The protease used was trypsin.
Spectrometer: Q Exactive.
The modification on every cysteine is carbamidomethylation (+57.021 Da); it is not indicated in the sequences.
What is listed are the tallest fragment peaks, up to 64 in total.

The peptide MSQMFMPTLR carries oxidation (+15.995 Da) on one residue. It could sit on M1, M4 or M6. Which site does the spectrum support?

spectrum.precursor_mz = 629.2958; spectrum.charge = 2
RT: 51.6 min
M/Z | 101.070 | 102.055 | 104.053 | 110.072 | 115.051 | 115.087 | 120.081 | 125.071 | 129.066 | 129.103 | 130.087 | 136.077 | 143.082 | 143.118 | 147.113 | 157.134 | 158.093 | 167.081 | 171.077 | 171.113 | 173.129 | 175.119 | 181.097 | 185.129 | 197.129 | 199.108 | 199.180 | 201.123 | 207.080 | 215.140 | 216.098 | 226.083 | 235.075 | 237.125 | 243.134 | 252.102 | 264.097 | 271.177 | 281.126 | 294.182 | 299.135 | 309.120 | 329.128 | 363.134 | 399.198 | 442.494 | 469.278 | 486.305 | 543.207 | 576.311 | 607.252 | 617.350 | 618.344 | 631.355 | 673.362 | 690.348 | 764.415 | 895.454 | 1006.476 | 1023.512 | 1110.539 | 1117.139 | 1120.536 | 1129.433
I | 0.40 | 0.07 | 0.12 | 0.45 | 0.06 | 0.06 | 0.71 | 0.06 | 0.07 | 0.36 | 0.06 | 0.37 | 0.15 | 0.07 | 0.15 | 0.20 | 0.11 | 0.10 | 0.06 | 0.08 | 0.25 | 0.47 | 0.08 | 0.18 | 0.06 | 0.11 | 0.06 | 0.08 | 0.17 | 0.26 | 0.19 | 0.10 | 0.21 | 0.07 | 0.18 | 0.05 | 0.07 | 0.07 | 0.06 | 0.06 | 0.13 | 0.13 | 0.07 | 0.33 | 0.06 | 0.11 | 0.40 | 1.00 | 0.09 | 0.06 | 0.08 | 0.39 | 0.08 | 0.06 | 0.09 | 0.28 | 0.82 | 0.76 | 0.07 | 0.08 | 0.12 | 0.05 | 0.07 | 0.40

It is on M1, making the peptide M(ox)SQMFMPTLR. Localization to M1 is in line with b2 at 235.075, b3 at 363.134 and y7 at 895.454; localization to M4 is not. The modification must be on M1, not on M6, to fit y5 at 617.350, y6 at 764.415 and y7 at 895.454.

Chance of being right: 99%
Labelled peaks:
* 175.12 = y1
* 486.31 = y4
* 617.35 = y5
* 764.42 = y6
* 895.45 = y7
* 1023.51 = y8
* 1110.54 = y9
* 235.08 = b2
* 363.13 = b3
* 158.09 = y1-NH3
* 271.18 = y2-NH3
* 469.28 = y4-NH3
* 171.08 = b2-CH4SO
* 299.14 = b3-CH4SO
* 207.08 = a2
* 171.11 = internal-PT-CO
* 181.10 = internal-PT-H2O
* 197.13 = internal-TL-H2O
* 199.11 = internal-PT
* 215.14 = internal-TL
* 216.10 = internal-SQ
* 101.07 = immonium Q
* 104.05 = immonium M
* 120.08 = immonium F